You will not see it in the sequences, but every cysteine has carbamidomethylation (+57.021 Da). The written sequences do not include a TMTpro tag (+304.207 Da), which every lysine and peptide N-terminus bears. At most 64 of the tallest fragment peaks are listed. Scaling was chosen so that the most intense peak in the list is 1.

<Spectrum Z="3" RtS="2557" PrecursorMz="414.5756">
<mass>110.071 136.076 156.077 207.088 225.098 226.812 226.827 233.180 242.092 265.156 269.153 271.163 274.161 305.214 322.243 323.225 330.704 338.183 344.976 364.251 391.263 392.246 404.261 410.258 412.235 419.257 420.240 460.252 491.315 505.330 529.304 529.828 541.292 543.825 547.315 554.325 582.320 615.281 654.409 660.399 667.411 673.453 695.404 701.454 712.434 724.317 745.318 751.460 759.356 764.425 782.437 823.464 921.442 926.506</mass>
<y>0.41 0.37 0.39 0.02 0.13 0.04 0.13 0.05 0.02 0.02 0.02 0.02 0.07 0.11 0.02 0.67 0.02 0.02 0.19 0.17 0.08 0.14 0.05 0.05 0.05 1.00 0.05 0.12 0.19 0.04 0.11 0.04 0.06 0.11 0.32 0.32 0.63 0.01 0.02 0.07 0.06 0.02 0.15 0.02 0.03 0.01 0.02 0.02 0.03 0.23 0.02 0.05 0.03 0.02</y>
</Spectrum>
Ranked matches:
  NQIYISTV | 55%
Measured neutral mass: 1240.705 Da
Matched peaks: Y immonium (136.076) | intact tag (305.214) | a1 (391.263) | b1 (419.257) | b2-H2O (529.304) | b2 (547.315) | y5 (582.320) | b3 (660.399) | y6 (695.404) | b4 (823.464)

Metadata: Digestion protease: trypsin. Instrument used: Orbitrap Fusion Lumos.